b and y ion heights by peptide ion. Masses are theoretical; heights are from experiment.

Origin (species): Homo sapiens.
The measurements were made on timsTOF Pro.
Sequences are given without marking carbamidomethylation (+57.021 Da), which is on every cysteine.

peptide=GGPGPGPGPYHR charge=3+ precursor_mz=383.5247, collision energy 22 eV
286.651, 67 [y4^2]
363.688, 86 [y6^2]
392.198, 51 [y7^2]
423.199, 40 [b6]
440.725, 69 [y8^2]
469.236, 100 [y9^2]
475.241, 65 [y3]
546.273, 50 [y11^2]
572.294, 61 [y4]
629.315, 53 [y5]
726.368, 56 [y6]
783.390, 81 [y7]
837.389, 8 [b10]
880.442, 23 [y8]

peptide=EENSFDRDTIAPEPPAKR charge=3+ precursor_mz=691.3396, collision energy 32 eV
284.682, 100 [y5^2]
374.251, 79 [y3]
397.730, 89 [y7^2]
433.248, 95 [y8^2]
471.304, 99 [y4]
568.357, 58 [y5]
675.878, 81 [y12^2]
794.452, 39 [y7]
907.463, 17 [y16^2]
1094.438, 27 [b9]

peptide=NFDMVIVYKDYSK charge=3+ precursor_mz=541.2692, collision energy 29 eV
262.119, 47 [b2]
377.146, 36 [b3]
397.208, 45 [y3]
451.735, 50 [y7^2]
508.277, 58 [y8^2]
512.235, 81 [y4]
607.254, 49 [b5]
623.331, 73 [y10^2]
640.330, 100 [y5]
680.844, 69 [y11^2]
720.339, 35 [b6]
803.393, 41 [y6]
902.462, 58 [y7]
1015.546, 62 [y8]
1114.614, 27 [y9]

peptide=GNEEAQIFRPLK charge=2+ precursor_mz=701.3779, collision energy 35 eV
301.114, 75 [b3]
357.250, 52 [y3]
430.157, 64 [b4]
501.194, 51 [b5]
513.351, 56 [y4]
629.253, 46 [b6]
660.419, 63 [y5]
742.337, 15 [b7]
773.503, 100 [y6]
889.405, 14 [b8]
901.562, 53 [y7]
972.599, 35 [y8]
1045.506, 50 [b9]
1101.641, 36 [y9]
1230.684, 17 [y10]

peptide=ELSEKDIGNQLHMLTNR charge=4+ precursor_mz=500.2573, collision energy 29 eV
243.134, 35 [b2]
386.200, 47 [y6^2]
390.210, 32 [y3]
503.294, 48 [y4]
563.793, 50 [y9^2]
587.304, 25 [b5]
592.304, 28 [y10^2]
634.334, 100 [y5]
648.846, 39 [y11^2]
706.359, 49 [y12^2]
748.364, 19 [b13^2]
770.407, 82 [y13^2]
771.393, 53 [y6]
884.477, 25 [y7]
1183.600, 30 [y10]

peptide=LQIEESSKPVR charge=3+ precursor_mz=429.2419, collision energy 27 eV
337.203, 79 [y6^2]
371.240, 100 [y3]
466.246, 40 [y8^2]
499.335, 70 [y4]
522.788, 71 [y9^2]
586.367, 51 [y5]
673.399, 56 [y6]
802.442, 77 [y7]
931.484, 59 [y8]
1044.568, 44 [y9]

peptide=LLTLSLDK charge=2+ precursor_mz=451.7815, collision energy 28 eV
328.223, 100 [b3]
462.256, 94 [y4]
575.340, 77 [y5]
676.388, 68 [y6]
756.450, 80 [b7]
789.472, 66 [y7]

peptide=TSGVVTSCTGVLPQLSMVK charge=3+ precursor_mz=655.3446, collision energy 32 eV
345.177, 33 [b4]
401.728, 98 [y7^2]
444.245, 86 [b5]
458.270, 100 [y8^2]
464.254, 83 [y4]
545.293, 43 [b6]
577.338, 55 [y5]
632.325, 78 [b7]
705.396, 52 [y6]
792.356, 49 [b8]
802.449, 98 [y7]
888.473, 41 [y17^2]
893.403, 64 [b9]
915.533, 49 [y8]
950.425, 81 [b10]
1014.602, 43 [y9]
1049.493, 82 [b11]
1071.623, 33 [y10]
1162.577, 31 [b12]
1172.671, 30 [y11]